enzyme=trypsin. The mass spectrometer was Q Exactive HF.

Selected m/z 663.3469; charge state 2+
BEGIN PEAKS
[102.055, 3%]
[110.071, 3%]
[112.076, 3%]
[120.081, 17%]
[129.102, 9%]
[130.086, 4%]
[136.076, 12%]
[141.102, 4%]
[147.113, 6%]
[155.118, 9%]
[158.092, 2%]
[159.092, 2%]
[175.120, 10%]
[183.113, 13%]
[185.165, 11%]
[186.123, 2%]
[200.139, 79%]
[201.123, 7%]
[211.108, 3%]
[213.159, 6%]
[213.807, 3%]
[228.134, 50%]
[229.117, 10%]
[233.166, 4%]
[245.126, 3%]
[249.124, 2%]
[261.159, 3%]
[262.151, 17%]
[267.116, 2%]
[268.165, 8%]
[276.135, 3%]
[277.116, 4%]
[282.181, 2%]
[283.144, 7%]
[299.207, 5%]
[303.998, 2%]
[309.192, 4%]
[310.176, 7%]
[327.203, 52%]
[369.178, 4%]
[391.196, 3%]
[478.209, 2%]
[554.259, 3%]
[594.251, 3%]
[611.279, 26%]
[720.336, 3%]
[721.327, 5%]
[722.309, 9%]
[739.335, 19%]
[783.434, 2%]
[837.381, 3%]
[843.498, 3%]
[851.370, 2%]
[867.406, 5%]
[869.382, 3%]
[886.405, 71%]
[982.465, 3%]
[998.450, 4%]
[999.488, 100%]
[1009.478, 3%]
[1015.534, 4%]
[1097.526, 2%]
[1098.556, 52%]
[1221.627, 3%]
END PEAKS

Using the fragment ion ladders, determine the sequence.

The precursor m/z of 663.3469 at charge 2+ translates to a neutral mass of 1324.679 Da.

y-ion series, C-terminus onward, starting at 19.018 (water plus a proton):
y1 175.120: +156.102 = R
y2 262.151: +87.031 = S
y3 391.196: +129.045 = E
y4 554.259: +163.063 = Y
y5 611.279: +57.020 = G
y6 739.335: +128.056 = Q
y7 886.405: +147.070 = F
y8 999.488: +113.083 = L/I
y9 1098.556: +99.068 = V
Last y ion to whole peptide (MH+): 227.13 = a gap that fits A + R, or L/I + N, or Q + V (order open)

The b-ion series, read from the N-terminus, with a start of 1.007 (one proton):
b2 228.134: +227.127 = a gap that fits A + R, or L/I + N, or Q + V (order open)
b3 327.203: +99.069 = V

The steps fix [gap 227.127]VLFQGYESR, where a mass stands for residues that they leave open. L = Leu or Ile.

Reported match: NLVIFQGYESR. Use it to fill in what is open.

NL weighs 227.127, for the gap of 227.127.
The peptide's calculated mass is 1324.678 Da.

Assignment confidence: confident
Assigned peaks:
999.49  y8+
200.14  a2+
886.41  y7+
327.20  b3+
1098.56  y9+
228.13  b2+
611.28  y5+
739.34  y6+
120.08  immonium F
262.15  y2+
136.08  immonium Y
185.17  int. LV-CO
175.12  y1+
722.31  y6-NH3+
310.18  b3-NH3+
213.16  int. LV
299.21  a3+
721.33  y6-H2O+
309.19  b3-H2O+
233.17  int. IF-CO
982.47  y8-NH3+
276.14  int. FQ
554.26  y4+
245.13  y2-NH3+
594.25  y5-NH3+
391.20  y3+
211.11  b2-NH3+
869.38  y7-NH3+
261.16  int. IF
102.06  immonium E
158.09  y1-NH3+